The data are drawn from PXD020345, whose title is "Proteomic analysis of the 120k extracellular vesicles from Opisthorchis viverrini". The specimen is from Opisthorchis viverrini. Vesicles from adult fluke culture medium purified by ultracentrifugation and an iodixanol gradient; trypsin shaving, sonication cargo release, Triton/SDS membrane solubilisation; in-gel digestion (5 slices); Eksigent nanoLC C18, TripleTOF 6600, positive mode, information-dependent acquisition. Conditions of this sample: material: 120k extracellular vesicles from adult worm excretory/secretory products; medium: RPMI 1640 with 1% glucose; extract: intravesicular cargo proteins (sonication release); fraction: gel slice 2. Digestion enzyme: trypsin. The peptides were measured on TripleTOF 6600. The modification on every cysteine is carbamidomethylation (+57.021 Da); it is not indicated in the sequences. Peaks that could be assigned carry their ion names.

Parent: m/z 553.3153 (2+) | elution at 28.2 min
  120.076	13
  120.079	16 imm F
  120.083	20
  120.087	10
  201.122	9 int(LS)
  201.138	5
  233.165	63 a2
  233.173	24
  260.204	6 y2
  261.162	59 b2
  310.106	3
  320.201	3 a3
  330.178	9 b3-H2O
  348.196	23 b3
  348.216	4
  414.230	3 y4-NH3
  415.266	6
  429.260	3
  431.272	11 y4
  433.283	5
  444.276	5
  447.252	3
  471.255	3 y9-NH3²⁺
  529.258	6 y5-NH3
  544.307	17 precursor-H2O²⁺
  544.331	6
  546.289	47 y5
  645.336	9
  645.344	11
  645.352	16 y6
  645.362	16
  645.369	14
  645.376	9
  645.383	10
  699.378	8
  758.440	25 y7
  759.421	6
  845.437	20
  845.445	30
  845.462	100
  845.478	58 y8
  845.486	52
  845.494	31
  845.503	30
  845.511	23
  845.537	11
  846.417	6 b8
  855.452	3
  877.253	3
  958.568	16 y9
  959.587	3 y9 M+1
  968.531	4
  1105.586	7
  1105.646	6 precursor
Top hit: FLSIVDGNLK 0.99
Chemical formula: C51H84N12O15
Intensity explained: 45%
Bond coverage: 7 of 9
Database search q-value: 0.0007
Precursor neutral mass: 1104.616 Da